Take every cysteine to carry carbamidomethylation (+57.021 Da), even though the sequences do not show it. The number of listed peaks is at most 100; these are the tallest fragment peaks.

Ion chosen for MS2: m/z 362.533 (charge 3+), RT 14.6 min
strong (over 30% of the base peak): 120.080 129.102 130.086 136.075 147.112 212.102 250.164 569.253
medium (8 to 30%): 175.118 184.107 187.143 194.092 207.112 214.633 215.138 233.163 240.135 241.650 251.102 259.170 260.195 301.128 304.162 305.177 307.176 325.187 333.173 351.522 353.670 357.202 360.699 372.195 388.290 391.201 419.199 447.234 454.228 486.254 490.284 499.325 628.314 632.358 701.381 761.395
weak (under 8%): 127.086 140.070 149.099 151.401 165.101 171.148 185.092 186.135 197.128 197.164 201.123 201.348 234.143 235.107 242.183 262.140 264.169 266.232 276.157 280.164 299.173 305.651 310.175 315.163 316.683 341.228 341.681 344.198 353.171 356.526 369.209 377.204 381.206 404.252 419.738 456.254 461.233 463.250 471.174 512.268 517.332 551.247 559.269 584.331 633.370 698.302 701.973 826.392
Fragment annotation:
- y1-18, 129.102
- y1-17, 130.086
- y1, 147.112
- a2, 184.107
- y3-17(2+), 186.135
- b2-18, 194.092
- T(-18.01)I internal, 197.128
- b2, 212.102
- y2-18, 242.183
- y4-18(2+), 250.164
- y4(2+), 259.170
- y2, 260.195
- b3-18, 307.176
- y5(2+), 316.683
- b3, 325.187
- precursor-18(3+), 356.526
- y6-18(2+), 372.195
- y6(2+), 381.206
- y3, 388.290
- b4, 454.228
- b8-18(2+), 461.233
- DEKL internal, 486.254
- y4-18, 499.325
- y4, 517.332
- b5-18, 551.247
- b5, 569.253
- y5, 632.358
- b6, 698.302
- y6, 761.395
- b7, 826.392
Leading candidate: QT(-18.01)IEDEKLK (0.85); else something unlisted (0.15)
From protein: Heat shock protein hsp-1 (hsp-1, P09446); Protein positions: 552-560; Species: Caenorhabditis elegans; Neutral mass: 1084.577 Da; Residues the ladder does not order: Q1-T2

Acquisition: Taxonomy: Caenorhabditis elegans. Sample conditions: material: embryos; treatment: heat stress (26 °C); extract: GFP-Trap immunoprecipitation. The digest was prepared with trypsin. Note that the data were acquired on Orbitrap Exploris 480 with HCD fragmentation.